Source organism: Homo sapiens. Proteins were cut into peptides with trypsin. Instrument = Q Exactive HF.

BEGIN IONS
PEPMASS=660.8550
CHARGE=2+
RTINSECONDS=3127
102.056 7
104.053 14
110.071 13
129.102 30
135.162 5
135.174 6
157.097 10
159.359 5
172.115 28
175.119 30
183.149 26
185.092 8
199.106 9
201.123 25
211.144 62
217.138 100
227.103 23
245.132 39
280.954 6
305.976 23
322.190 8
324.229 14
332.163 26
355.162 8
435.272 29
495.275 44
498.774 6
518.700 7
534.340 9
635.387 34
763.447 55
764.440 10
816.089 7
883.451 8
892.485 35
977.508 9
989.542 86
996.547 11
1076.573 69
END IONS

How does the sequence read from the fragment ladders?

Precursor: m/z 660.8550; charge: 2+; neutral mass: 1319.695 Da.

We read the y series from the C-terminus, starting from water plus a proton (19.018):
y1 175.119: +156.101 = R
y2 322.190: +147.071 = F
y3 435.272: +113.082 = L/I
y4 534.340: +99.068 = V
y5 635.387: +101.047 = T
y6 763.447: +128.060 = Q
y7 892.485: +129.038 = E
y8 989.542: +97.057 = P
y9 1076.573: +87.031 = S
From the last y ion up to MH+: 244.13 = possibly F + P, or L/I + M

b series | from N-terminus | start H+ (1.007):
b2 245.132: +244.125 = possibly F + P, or L/I + M
b3 332.163: +87.031 = S

So far the sequence reads <244.125>SPEQTVLFR, with masses in place of the unread parts. Each L may be isoleucine.

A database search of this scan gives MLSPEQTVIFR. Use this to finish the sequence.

ML accounts for the 244.125 gap (calc. 244.125).
Total: 1319.691 Da calculated, 1319.695 Da from the precursor.

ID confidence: 99%
Ion assignments:
102.056	immonium E
104.053	immonium M
157.097	int. SP-28
175.119	y1
185.092	int. SP
199.106	int. PE-28
201.123	int. LS
217.138	a2
227.103	int. PE
245.132	b2
322.190	y2
332.163	b3
355.162	int. PEQ
435.272	y3
495.275	y8(2+)
534.340	y4
635.387	y5
763.447	y6
892.485	y7
989.542	y8
1076.573	y9